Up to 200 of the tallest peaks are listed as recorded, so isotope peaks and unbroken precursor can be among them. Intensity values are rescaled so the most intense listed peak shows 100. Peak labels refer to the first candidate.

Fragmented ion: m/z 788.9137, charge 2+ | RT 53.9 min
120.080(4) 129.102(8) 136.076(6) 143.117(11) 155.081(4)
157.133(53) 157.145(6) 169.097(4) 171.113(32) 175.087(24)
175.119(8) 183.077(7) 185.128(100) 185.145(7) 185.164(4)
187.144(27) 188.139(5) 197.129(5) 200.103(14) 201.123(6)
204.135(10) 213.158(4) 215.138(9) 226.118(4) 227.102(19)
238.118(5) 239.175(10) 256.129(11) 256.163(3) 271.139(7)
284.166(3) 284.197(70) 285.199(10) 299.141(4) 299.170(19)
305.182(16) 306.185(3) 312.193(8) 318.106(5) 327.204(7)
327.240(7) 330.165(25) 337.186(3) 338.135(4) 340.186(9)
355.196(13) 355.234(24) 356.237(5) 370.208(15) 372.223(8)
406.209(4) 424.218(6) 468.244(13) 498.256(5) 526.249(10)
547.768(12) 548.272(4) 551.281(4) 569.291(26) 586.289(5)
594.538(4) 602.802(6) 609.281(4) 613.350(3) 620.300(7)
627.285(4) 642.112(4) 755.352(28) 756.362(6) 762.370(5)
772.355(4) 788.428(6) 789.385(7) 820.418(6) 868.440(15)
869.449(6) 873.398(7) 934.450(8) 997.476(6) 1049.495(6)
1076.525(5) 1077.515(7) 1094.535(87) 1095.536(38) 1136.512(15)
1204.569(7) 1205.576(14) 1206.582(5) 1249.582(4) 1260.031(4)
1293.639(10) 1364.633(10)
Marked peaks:
204.135,y2+
305.182,y3+
468.244,y4+
569.291,y5+
755.352,y7+
868.440,y8+
997.476,y9+
1094.535,y10+
547.768,y10++
1293.639,y12+
185.128,b2+
284.197,b3+
355.234,b4+
129.102,y1-H2O+
551.281,y5-H2O+
1076.525,y10-H2O+
1077.515,y10-NH3+
1204.569,y11-H2O+
1205.576,y11-NH3+
602.802,y11-H2O++
157.133,a2+
327.240,a4+
143.117,internal VA-CO
171.113,internal VA
185.164,internal IV-CO
200.103,internal AQ
213.158,internal IV
226.118,internal QP
227.102,internal PE
299.170,internal VAQ
340.186,internal PEI
526.249,internal PEIGE
136.076,Y immonium
285.199,b3+ isotope
306.185,y3+ isotope
356.237,b4+ isotope
548.272,y10++ isotope
869.449,y8+ isotope
1095.536,y10+ isotope
1206.582,y11-NH3+ isotope
Sequences that fit:
- AIVAQPEIGETYTGK, confident, 99%
Formula: C70H113N17O24
Theoretical neutral mass: 1575.8144 Da
Precursor error: -1.0 ppm
Observed mass: 1575.813 Da
Residues whose order the peaks leave open: A1-I2, G9-E10, G14-K15
Probably co-isolated: TLDLSDNSITENTR, 2+, precursor 789.88. Ions: y1+ 175.119, b2+ 215.138, b3+ 330.165, y5+ 620.300, y7+ 820.418, y10+ 1136.512, y12+ 1364.633

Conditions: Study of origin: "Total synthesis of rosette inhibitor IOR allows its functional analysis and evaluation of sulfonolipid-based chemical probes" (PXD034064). Peptides were generated by digestion with trypsin.